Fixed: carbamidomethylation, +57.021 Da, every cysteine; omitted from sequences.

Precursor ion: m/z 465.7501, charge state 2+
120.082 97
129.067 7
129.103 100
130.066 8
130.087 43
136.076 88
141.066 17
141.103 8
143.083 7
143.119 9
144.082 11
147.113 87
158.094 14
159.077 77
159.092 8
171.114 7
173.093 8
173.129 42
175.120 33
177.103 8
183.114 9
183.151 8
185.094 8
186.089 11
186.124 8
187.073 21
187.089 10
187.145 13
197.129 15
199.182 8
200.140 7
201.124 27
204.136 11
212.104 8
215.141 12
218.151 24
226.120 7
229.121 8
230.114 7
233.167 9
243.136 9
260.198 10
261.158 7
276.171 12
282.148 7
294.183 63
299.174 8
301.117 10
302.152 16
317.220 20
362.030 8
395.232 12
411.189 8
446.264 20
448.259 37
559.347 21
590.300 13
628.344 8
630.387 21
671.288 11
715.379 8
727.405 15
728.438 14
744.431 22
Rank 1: DANALEVAK
Certainty: 99%
Modified residues: none; Formula: C39H67N11O15; Theoretical neutral mass: 929.4818 Da; Mass error: +4.1 ppm; Bonds covered: 7 of 8; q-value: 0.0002; Residues the ladder does not order: D1-A2
Fragment ions:
y1-H2O: 129.103
y1: 147.113
a2: 159.077
y1-NH3: 130.087
y2-NH3: 201.124
y2: 218.151
y7: 744.431
y6: 630.387
y5: 559.347
b2: 187.073
y4: 446.264
y3: 317.220
y7-NH3: 727.405
b3: 301.117
int NAL: 299.174
y2-H2O: 200.140

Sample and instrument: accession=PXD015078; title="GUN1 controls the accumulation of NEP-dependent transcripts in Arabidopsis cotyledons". Sampled organism(s): Arabidopsis thaliana. Sample conditions: strain: Col-0; genotype: wild type; material: seedlings (cotyledons); treatment: none (no lincomycin); time: 6 days after sowing; extract: soluble protein fraction. The digesting enzyme was trypsin. The spectra were recorded on Q Exactive.